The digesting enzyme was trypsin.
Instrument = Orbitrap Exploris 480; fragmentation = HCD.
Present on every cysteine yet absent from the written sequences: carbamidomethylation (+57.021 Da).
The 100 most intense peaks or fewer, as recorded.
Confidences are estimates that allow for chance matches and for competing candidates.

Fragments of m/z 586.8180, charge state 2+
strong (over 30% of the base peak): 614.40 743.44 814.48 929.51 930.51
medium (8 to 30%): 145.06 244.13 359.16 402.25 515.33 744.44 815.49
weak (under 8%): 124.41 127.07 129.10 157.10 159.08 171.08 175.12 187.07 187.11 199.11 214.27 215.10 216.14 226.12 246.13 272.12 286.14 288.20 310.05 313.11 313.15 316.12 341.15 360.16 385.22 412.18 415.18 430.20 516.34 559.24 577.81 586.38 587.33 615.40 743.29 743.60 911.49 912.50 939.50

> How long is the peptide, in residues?
It has 11 residues.

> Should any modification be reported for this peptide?
No, there is none to report.

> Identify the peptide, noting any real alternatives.
1) SGVDAEVINLR (99%)

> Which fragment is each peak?
929.51 is y8, 814.48 is y7, 743.44 is y6, 614.40 is y5, 930.51 is y8 isotope, 515.33 is y4, 359.16 is b4, 402.25 is y3, 244.13 is b3, 815.49 is y7 isotope, 145.06 is b2, 615.40 is y5 isotope, 175.12 is y1, 316.12 is internal-DAE, 559.24 is b6, 272.12 is internal-GVD, 341.15 is b4-H2O, 215.10 is internal-VD, 415.18 is internal-VDAE, 577.81 is precursor-H2O++, 385.22 is y3-NH3, 288.20 is y2, 516.34 is y4 isotope, 412.18 is b5-H2O, 226.12 is b3-H2O, 911.49 is y8-H2O, 129.10 is internal-GV-CO, 157.10 is internal-GV, 187.07 is internal-DA, 430.20 is b5, 286.14 is internal-VDA, 912.50 is y8-H2O isotope, 187.11 is internal-VD-CO, 216.14 is a3, 159.08 is internal-DA-CO

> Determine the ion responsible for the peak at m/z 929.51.
The peak at m/z 929.51 is y8: the last 8 residues (DAEVINLR), charge 1+.